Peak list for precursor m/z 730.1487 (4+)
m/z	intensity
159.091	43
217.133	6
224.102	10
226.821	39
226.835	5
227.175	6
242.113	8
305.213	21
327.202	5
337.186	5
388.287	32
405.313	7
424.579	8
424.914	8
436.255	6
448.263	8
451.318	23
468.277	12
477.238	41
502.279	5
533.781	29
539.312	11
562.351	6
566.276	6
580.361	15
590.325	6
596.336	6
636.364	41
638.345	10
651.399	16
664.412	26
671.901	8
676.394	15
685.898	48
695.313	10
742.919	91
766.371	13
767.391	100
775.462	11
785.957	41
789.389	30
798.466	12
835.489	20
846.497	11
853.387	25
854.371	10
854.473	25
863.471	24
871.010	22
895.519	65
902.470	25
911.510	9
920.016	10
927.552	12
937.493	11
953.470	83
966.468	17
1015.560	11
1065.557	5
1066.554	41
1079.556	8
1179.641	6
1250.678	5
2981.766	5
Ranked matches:
1. (+304.21)-YAGQDK(+304.21)VNPGSIILSAEMM(+15.99)LR | moderate
2. (+304.21)-YAGQDK(+304.21)VNPGSIILSAEM(+15.99)MLR | very weak
The doubt is over which residue is modified.
Identified fragments for the first candidate:
  224.102 internal PGS-18
  242.113 internal PGS
  305.213 tag ion
  468.277 b1
  502.279 y4-64
  539.312 b2
  566.276 y4
  596.336 b3
  636.364 b6(2+)
  676.394 internal QDK(+304.21)
  685.898 b7(2+)
  695.313 y5
  742.919 b8(2+)
  775.462 internal QDK(+304.21)V
  789.389 y7-64
  853.387 y7
  854.473 b11-18(2+)
  863.471 b11(2+)
  902.470 y8-64
  911.510 b12-17(2+)
  920.016 b12(2+)
  966.468 y8
  1015.560 y9-64
  1079.556 y9
Likely interfering peptide: (+304.21)-MTTEWLIAVNEK(+304.21)PFAEK(+304.21), charge 4, m/z 730.67; its peaks: y1 451.318, y2 580.361, b3 638.345, y3 651.399, b4 767.391, y4 798.466, y5 895.519, b5 953.470, b6 1066.554, b7 1179.641, b8 1250.678

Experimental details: The sample was digested using trypsin. Spectra were acquired on Orbitrap Fusion Lumos.